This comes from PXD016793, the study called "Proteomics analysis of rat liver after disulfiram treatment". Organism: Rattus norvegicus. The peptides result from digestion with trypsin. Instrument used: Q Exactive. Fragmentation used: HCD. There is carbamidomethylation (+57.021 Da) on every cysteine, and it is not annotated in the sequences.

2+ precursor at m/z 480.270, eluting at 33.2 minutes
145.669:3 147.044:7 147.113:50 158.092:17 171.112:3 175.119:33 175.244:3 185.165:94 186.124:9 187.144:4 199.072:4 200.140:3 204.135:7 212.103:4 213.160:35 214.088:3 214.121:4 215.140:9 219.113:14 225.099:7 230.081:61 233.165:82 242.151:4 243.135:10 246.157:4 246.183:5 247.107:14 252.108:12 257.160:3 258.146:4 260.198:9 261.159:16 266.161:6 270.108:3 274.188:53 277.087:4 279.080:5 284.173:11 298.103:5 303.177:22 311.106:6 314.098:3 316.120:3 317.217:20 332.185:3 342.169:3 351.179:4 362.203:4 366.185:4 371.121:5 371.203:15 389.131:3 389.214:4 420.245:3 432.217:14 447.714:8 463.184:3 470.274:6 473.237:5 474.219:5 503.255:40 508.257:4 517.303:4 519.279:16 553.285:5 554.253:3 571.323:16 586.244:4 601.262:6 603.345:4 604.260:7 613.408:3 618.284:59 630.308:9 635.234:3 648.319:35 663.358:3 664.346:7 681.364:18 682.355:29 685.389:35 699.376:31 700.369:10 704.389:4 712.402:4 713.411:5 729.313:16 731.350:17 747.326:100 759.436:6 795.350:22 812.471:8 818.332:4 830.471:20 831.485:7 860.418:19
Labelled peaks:
a2 233.165
y1 147.113
y6 699.376
y6-NH3 682.355
y6-H2O 681.364
y5 571.323
b2 261.159
y3 371.203
y2 284.173
y7 812.471
y2-H2O 266.161
y4 470.274
b4-NH3 473.237
b3 389.214
Rank 1: FIQTVSHK [high]
Formula: C44H70N12O12 | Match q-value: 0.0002
Likely interfering peptide: VLEDAEQR (2+, m/z 480.25): y1 175.119, b2 213.160, y2 303.177, y3 432.217, y4 503.255, y5 618.284, y6 747.326